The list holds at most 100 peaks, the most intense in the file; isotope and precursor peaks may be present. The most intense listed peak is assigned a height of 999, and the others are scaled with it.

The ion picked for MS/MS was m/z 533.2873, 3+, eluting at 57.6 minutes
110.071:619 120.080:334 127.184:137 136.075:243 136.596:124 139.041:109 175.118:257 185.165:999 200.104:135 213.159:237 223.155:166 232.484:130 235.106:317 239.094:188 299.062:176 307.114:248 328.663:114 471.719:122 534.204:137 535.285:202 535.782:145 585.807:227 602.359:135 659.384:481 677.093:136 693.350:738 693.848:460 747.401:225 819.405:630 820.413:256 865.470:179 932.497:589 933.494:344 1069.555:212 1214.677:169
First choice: LVSQTHLC(+57.02)GGSIIGR
Estimated confidence: 0.99
Molecular formula: C67H116N22O21S; Precursor mass error: -0.3 ppm; Cleavages seen: 8 of 14; Protein: Plasma kallikrein (Klkb1, P26262); Location: 412-426; Organism: Mus musculus; Stretches of unproven order: L1-V2, S3-Q4, G10-G14
What each peak is:
ion	m/z
H immonium	110.071
y(1)	175.118
a(2)	185.165
b(2)	213.159
y(10)^2	535.285
y(10)^2 13C	535.782
y(11)^2	585.807
y(6)	602.359
y(7)	659.384
y(13)^2	693.350
y(13)^2 13C	693.848
y(8)	819.405
y(8) 13C	820.413
y(9)	932.497
y(9) 13C	933.494
y(10)	1069.555

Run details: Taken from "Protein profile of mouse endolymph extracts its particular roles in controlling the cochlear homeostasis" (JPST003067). Species of origin: Mus musculus. The study profiles the proteins of mouse cochlear endolymph and perilymph to infer their roles in cochlear homeostasis. Fluid from C57BL/6J mice was analysed by LC-MS/MS. The digest was prepared with trypsin. The instrument in this experiment was Q Exactive.